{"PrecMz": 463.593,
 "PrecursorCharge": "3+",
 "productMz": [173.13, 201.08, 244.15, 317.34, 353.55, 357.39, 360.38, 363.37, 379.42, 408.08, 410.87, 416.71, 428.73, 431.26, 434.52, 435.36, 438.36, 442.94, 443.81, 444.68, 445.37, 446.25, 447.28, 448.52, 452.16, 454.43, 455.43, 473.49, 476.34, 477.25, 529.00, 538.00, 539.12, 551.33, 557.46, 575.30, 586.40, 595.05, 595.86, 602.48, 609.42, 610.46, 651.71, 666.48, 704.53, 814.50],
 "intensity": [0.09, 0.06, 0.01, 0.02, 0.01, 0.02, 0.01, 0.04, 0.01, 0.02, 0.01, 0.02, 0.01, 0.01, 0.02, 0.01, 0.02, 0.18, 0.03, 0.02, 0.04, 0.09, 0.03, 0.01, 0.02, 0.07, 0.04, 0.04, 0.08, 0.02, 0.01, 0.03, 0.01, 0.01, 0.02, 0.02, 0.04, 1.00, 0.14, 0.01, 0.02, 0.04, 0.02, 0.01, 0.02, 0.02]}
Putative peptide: SLNEIKEVLTDK (near certain)
Monoisotopic mass: 1387.7559 Da
Bond coverage: 7 of 11
Precursor neutral mass: 1387.757 Da
Assigned peaks: 595.05 y10++, 173.13 a2, 476.34 y4, 201.08 b2, 473.49 y8++, 363.37 y3, 538.00 y9++, 704.53 y6, 651.71 y11++, 477.25 y4 M+1

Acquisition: Species listed for the study: Bathymodiolus thermophilus and Bathymodiolus azoricus. Sample details: material: gill tissue. Digest: trypsin. Fragments were measured at unit resolution, so match them within 0.5 m/z.